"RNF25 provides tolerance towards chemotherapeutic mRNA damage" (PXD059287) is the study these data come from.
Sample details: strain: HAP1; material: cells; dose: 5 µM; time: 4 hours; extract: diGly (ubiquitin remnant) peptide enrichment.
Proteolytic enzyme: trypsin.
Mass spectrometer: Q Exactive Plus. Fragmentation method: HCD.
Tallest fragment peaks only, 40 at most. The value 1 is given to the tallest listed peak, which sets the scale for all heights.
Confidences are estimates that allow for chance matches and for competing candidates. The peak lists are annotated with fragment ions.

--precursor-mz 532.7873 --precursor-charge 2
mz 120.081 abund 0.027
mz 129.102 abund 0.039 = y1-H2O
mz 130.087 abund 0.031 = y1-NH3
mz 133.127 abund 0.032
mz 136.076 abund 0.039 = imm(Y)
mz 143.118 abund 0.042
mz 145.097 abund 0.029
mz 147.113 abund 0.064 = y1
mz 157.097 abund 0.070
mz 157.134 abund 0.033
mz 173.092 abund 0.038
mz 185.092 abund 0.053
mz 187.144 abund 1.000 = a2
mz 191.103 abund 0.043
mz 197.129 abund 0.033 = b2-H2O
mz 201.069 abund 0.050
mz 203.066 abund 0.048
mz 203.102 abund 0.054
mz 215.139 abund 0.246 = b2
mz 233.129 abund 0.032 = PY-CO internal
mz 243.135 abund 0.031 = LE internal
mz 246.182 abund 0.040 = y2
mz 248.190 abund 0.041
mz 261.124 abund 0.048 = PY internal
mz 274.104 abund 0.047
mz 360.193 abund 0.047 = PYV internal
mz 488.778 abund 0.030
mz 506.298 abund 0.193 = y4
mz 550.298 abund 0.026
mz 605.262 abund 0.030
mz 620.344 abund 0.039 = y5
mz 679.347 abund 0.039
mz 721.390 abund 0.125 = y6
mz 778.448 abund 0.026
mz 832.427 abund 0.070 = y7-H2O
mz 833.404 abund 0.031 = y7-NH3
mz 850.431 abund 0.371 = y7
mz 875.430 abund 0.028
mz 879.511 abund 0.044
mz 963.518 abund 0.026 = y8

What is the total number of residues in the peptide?
Length: 9 residues.

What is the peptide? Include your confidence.
TLETNPYVK (high)

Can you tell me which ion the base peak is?
At m/z 187.144: a2, corresponding to the first 2 residues (TL), charge 1+, minus CO.

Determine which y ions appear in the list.
y1, y2, y4, y5, y6, y7 and y8.